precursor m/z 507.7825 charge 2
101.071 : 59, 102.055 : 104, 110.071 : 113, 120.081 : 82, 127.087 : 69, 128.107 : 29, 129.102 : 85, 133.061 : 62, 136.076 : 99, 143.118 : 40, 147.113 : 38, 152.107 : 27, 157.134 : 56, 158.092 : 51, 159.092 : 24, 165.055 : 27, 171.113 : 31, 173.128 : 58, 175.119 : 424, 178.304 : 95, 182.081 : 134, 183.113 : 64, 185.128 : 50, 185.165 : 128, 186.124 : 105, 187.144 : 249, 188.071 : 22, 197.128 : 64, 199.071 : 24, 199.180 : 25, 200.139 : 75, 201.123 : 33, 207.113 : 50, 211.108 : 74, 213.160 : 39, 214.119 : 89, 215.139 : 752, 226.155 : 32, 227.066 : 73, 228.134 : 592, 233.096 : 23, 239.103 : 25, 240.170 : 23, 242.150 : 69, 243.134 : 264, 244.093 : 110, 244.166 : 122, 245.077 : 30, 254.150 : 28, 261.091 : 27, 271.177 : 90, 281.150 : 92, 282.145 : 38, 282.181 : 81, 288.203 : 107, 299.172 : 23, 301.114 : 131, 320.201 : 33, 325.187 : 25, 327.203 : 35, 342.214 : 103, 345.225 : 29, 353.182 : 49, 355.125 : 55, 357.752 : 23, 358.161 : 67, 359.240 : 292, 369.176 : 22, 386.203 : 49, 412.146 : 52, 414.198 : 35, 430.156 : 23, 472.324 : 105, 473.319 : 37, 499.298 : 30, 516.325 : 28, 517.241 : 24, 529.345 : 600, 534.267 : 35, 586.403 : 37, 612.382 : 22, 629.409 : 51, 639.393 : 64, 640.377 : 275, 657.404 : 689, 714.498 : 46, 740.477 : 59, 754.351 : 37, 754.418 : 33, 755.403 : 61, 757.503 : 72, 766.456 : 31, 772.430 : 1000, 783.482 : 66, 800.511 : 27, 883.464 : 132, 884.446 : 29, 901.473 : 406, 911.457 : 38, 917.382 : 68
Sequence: LEDQGIALR, probability 99%
Modified residues: none; Molecular formula: C43H75N13O15; Calculated mass: 1013.5506 Da; Precursor error: -0.1 ppm; Matched intensity: 60%; Cleavage: one end was not made by the enzyme
Identified fragments:
ion	m/z
imm. Q	101.07
imm. E	102.06
int. GI-CO	143.12
int. IA-CO	157.13
y1-NH3	158.09
int. GI	171.11
y1	175.12
int. IA	185.13
a2	215.14
int. ED-H2O	227.07
int. GIA	242.15
b2	243.13
int. DQ	244.09
int. ED	245.08
y2-NH3	271.18
y2	288.20
int. QGI	299.17
int. DQG	301.11
y3-NH3	342.21
b3	358.16
y3	359.24
int. DQGI	414.20
int. EDQG	430.16
y4	472.32
y5	529.35
y6-NH3	640.38
y6	657.40
y7-H2O	754.42
y7-NH3	755.40
y7	772.43
y8-H2O	883.46
y8-NH3	884.45
y8	901.47

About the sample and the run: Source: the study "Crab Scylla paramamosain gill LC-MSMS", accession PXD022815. Sample from Scylla paramamosain. The peptides come from proteins digested with trypsin. The instrument was Orbitrap Fusion Lumos, and the fragmentation method was HCD.